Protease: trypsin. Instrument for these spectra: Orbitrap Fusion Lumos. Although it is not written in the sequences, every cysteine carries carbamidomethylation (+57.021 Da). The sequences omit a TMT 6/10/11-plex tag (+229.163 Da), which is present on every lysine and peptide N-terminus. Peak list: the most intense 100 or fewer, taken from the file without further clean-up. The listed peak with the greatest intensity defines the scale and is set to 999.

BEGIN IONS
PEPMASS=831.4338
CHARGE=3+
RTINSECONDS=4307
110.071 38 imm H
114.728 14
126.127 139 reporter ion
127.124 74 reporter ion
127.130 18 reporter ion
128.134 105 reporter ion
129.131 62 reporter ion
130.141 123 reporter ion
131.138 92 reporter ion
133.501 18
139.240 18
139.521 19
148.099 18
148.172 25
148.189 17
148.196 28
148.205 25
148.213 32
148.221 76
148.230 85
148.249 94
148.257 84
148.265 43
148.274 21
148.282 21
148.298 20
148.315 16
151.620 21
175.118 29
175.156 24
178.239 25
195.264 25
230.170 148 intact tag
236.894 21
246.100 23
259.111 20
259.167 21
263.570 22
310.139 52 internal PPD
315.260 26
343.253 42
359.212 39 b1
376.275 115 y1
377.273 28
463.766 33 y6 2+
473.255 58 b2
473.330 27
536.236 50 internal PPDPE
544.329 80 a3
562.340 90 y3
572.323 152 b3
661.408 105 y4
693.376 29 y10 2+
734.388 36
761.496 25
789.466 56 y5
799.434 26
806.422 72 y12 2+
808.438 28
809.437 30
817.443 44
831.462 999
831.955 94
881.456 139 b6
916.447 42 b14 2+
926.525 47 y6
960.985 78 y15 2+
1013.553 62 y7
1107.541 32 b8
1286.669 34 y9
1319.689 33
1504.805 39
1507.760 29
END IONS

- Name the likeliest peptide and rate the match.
    ENVPPDPEVCISHQVGEK | 0.99

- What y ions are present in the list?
  y1, y3, y4, y5, y6, y7, y9, y10, y12 and y15.

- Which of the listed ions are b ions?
  b1, b2, b3, b6, b8 and b14.

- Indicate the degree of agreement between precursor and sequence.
  We calculate m/z 831.4334, so the error is +0.5 ppm.